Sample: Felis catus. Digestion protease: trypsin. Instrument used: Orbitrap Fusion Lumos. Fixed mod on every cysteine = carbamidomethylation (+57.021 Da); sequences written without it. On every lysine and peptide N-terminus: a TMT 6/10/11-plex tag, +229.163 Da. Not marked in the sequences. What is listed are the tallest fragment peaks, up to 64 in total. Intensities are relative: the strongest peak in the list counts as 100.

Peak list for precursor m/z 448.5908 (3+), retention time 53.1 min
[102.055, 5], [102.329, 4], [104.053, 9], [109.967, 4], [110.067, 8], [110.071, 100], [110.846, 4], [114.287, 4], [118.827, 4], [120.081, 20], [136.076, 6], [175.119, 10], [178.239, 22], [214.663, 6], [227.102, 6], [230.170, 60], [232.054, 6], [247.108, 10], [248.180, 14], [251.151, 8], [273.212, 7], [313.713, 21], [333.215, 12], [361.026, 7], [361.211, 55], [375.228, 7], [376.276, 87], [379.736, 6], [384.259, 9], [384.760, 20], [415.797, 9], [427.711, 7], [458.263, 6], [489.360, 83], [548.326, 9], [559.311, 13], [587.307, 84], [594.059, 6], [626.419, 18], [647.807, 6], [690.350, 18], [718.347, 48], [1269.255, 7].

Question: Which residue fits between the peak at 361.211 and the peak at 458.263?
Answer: Subtraction gives 97.052, which matches the residue mass of proline (P) (97.053).

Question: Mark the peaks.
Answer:
m/z 376.276: y1 +K
m/z 489.360: y2 +L
m/z 626.419: y3 +H
m/z 313.713: y3^2
m/z 361.211: b1 +M
m/z 458.263: b2 +P
m/z 587.307: b3 +E
m/z 718.347: b4 +M
m/z 333.215: a1
m/z 559.311: a3
m/z 690.350: a4
m/z 227.102: int(PE)
m/z 251.151: int(HL)
m/z 102.055: immonium E
m/z 104.053: immonium M
m/z 110.071: immonium H
m/z 230.170: cleaved tag

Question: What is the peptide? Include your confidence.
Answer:
#1 MPEMHLK - 98%